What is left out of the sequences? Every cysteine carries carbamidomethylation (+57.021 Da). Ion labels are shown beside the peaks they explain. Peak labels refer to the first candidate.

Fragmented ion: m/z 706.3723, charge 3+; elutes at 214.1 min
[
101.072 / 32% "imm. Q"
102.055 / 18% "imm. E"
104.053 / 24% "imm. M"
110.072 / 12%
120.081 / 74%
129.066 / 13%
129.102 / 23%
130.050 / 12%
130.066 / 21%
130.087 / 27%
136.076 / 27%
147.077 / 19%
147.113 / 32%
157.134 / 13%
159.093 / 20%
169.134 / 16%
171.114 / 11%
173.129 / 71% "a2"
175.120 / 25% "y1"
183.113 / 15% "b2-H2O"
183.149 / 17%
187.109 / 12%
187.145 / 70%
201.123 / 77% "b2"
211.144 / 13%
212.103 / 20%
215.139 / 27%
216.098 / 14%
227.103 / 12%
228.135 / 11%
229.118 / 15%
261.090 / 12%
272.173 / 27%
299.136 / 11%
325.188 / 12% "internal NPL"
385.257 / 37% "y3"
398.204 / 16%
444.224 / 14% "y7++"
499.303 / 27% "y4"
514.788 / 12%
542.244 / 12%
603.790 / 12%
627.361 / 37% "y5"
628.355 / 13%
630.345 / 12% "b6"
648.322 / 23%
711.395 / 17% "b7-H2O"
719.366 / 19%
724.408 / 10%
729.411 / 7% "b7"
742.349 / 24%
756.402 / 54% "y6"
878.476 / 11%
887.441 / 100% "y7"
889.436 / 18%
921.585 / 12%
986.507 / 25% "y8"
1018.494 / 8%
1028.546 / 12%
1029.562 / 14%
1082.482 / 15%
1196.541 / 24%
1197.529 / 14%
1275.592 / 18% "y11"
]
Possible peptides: {"SLISQTVIDSSVMEQNPLR": 0.99}
Modified residues: none | Molecular formula: C89H153N25O32S | Calculated monoisotopic mass: 2116.0834 Da | Error: +5.5 ppm | Bond coverage: 11 of 18 | Species: Homo sapiens | Order taken from the database: S1-L2, I3-T6, D9-S11, P17-L18

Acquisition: Biological source: Homo sapiens. The sample: material: cell line; strain: IOSE7576. Proteolysis was carried out with trypsin. Ion dissociation was performed by HCD.